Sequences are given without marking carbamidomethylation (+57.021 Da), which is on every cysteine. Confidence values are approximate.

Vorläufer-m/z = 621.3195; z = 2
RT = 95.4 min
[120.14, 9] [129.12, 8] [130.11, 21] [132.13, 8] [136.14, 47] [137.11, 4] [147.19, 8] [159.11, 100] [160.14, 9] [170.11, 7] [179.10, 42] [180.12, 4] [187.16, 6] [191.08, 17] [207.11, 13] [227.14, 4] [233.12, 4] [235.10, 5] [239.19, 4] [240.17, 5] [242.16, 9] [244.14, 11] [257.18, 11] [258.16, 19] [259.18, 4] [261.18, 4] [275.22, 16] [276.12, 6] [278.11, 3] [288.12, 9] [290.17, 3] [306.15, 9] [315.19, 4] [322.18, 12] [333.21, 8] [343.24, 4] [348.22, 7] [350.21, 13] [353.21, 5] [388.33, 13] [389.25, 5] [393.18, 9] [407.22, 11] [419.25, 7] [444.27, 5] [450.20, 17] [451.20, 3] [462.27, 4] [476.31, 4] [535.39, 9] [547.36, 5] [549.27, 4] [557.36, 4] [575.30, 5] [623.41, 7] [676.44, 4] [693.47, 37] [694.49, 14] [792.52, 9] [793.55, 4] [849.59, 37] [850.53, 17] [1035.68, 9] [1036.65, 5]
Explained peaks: {"147.19": "y1 +K", "275.22": "y2 +Q", "388.33": "y3 +L", "535.39": "y4 +F", "693.47": "y6 +AS", "792.52": "y7 +V", "849.59": "y8 +G", "1035.68": "y9 +W", "207.11": "b1 +(carb)-Y", "393.18": "b2 +W", "450.20": "b3 +G", "549.27": "b4 +V", "129.12": "y1-18", "130.11": "y1-17", "257.18": "y2-18", "258.16": "y2-17", "676.44": "y6-17", "179.10": "a1", "120.14": "imm. F", "136.14": "imm. Y", "159.11": "imm. W", "451.20": "b3 iso1", "694.49": "y6 iso1", "793.55": "y7 iso1", "850.53": "y8 iso1", "1036.65": "y9 iso1"}
Matches:
- (carb)-YWGVASFLQK, fairly high
Modifications: carbamylation on the N-terminus
Monoisotopic mass: 1240.6241 Da
Error: +0.3 ppm
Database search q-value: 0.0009
Precursor neutral mass: 1240.624 Da

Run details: Enzymatic digestion was performed using trypsin. Fragmentation type: HCD. Expect fragment mass errors of up to 0.5 m/z.